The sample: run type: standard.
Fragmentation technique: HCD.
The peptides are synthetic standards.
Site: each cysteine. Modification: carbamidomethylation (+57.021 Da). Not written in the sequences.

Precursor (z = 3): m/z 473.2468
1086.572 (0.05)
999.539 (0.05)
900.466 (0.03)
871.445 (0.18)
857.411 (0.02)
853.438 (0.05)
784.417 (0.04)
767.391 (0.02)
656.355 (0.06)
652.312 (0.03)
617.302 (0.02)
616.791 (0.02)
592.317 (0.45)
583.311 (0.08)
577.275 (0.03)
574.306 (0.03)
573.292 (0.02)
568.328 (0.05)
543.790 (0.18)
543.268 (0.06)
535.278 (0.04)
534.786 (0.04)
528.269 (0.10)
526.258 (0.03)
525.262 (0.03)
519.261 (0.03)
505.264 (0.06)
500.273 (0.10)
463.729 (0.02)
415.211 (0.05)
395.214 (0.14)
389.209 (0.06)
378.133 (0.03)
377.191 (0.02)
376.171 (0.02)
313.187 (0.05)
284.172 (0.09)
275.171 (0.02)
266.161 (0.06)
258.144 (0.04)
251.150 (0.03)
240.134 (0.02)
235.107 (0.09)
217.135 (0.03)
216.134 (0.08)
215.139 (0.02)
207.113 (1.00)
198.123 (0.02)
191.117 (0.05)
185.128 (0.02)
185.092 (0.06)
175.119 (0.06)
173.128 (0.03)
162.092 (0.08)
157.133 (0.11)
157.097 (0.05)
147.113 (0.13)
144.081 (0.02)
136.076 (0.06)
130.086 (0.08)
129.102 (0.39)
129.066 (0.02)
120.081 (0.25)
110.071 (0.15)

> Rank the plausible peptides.
SFPSKSQLQMHK, confident

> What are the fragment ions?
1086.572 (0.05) y9
999.539 (0.05) y8
900.466 (0.03) ?
871.445 (0.18) y7
857.411 (0.02) ?
853.438 (0.05) y7-18
784.417 (0.04) y6
767.391 (0.02) y6-17
656.355 (0.06) y5
652.312 (0.03) ?
617.302 (0.02) ?
616.791 (0.02) ?
592.317 (0.45) y10^2
583.311 (0.08) y10-18^2
577.275 (0.03) ?
574.306 (0.03) ?
573.292 (0.02) ?
568.328 (0.05) ?
543.790 (0.18) y9^2
543.268 (0.06) y4
535.278 (0.04) y9-17^2
534.786 (0.04) y9-18^2
528.269 (0.10) ?
526.258 (0.03) ?
525.262 (0.03) y4-18
519.261 (0.03) ?
505.264 (0.06) ?
500.273 (0.10) y8^2
463.729 (0.02) ?
415.211 (0.05) y3
395.214 (0.14) y10^3
389.209 (0.06) ?
378.133 (0.03) ?
377.191 (0.02) ?
376.171 (0.02) ?
313.187 (0.05) internal PSK
284.172 (0.09) y2
275.171 (0.02) ?
266.161 (0.06) y2-18
258.144 (0.04) ?
251.150 (0.03) ?
240.134 (0.02) ?
235.107 (0.09) b2
217.135 (0.03) ?
216.134 (0.08) internal SK
215.139 (0.02) ?
207.113 (1.00) a2
198.123 (0.02) internal SK-18
191.117 (0.05) ?
185.128 (0.02) ?
185.092 (0.06) internal PS
175.119 (0.06) ?
173.128 (0.03) ?
162.092 (0.08) ?
157.133 (0.11) ?
157.097 (0.05) internal PS-28
147.113 (0.13) y1
144.081 (0.02) ?
136.076 (0.06) ?
130.086 (0.08) y1-17
129.102 (0.39) y1-18
129.066 (0.02) ?
120.081 (0.25) imm(F)
110.071 (0.15) imm(H)